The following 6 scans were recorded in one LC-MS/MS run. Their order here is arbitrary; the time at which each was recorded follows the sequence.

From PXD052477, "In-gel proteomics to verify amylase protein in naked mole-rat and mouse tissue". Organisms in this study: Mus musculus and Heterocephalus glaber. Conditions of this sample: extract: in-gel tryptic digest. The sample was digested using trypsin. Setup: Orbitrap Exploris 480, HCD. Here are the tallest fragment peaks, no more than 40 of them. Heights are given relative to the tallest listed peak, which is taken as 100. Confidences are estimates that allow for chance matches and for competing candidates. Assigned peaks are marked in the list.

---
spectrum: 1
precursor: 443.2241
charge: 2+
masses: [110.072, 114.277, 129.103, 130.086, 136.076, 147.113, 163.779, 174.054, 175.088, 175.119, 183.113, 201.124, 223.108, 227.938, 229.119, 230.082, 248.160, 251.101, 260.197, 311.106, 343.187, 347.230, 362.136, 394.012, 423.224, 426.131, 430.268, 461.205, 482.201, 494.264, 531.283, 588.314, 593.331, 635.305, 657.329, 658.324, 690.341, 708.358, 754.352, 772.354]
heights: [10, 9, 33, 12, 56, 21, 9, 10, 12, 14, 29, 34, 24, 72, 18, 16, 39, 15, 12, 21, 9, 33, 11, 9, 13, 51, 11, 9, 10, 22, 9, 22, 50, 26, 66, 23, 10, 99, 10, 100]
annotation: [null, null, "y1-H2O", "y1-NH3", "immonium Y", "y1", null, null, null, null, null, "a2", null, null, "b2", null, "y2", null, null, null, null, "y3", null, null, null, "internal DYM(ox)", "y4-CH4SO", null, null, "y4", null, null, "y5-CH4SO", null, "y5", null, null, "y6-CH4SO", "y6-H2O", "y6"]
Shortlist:
1. LDYM(ox)VTK: 99%
tR = 23.2 min

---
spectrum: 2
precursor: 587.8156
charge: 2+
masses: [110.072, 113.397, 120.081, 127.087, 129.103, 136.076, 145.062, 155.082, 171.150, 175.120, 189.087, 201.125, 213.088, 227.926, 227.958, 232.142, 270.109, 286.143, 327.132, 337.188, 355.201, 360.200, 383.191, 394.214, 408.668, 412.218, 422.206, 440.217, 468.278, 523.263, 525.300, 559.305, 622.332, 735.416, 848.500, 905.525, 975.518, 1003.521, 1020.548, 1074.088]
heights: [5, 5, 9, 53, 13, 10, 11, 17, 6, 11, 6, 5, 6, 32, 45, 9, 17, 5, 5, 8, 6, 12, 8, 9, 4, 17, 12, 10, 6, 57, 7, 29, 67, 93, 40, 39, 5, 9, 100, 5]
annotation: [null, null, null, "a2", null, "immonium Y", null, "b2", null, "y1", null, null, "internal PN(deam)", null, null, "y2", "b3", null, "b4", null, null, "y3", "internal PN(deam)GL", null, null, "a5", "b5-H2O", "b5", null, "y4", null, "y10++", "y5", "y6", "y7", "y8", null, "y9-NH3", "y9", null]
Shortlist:
1. GPN(deam)GLLVYQGR: 99%
tR = 36.6 min

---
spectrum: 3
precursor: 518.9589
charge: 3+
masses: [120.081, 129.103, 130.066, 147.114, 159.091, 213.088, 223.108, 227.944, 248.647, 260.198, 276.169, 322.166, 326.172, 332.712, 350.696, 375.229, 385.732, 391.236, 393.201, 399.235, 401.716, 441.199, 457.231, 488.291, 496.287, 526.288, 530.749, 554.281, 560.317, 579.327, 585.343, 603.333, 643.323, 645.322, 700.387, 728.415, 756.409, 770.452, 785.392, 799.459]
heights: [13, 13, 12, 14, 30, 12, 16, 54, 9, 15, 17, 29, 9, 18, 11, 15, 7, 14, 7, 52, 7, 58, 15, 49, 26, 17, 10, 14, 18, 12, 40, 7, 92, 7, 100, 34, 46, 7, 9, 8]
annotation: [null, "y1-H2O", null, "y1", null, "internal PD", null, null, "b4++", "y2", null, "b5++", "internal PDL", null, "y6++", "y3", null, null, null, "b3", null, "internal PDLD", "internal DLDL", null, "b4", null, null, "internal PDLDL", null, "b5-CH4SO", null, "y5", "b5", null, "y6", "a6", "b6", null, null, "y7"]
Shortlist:
1. RLEPM(ox)IVPDLDLK: 99%
tR = 43.7 min

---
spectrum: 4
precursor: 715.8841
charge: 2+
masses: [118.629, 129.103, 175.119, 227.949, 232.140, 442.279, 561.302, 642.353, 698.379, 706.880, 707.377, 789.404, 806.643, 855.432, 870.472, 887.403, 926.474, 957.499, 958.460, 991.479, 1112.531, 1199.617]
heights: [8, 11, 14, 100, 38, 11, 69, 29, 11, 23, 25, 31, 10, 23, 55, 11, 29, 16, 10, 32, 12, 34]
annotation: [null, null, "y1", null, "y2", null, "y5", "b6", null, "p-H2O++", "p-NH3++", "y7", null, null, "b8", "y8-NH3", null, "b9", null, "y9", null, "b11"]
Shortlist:
1. VALRSDLDSLQ(deam)GR: 98%
tR = 35.8 min

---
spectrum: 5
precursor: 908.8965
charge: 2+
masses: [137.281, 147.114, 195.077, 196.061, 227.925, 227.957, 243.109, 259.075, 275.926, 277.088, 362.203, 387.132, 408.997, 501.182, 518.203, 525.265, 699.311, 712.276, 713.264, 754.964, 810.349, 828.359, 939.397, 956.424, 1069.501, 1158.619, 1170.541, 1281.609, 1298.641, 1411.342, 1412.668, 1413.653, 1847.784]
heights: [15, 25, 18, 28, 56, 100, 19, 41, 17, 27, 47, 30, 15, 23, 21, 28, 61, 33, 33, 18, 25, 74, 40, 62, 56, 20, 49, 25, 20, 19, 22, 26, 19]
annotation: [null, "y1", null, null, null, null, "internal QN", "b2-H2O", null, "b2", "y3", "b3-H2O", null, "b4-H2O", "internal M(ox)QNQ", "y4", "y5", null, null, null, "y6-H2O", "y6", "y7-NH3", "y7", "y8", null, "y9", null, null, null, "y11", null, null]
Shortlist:
1. EM(ox)QNQTLQEC(pam)YSQK: 90%
tR = 21.5 min

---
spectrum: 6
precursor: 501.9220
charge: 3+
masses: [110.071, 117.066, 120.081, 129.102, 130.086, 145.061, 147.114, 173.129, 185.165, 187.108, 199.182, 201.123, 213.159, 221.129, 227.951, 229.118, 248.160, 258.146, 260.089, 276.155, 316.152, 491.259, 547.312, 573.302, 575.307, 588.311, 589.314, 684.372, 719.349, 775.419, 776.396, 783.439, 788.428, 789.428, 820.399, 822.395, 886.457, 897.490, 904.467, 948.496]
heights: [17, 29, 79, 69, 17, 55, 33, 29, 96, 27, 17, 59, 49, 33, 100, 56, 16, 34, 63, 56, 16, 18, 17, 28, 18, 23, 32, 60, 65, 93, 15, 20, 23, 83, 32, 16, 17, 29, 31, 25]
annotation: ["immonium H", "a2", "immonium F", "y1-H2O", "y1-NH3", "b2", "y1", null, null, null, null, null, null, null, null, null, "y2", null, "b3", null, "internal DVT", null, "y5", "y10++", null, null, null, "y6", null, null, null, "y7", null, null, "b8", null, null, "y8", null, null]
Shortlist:
1. SGDVTFNVHDIATK: 99%
tR = 36.2 min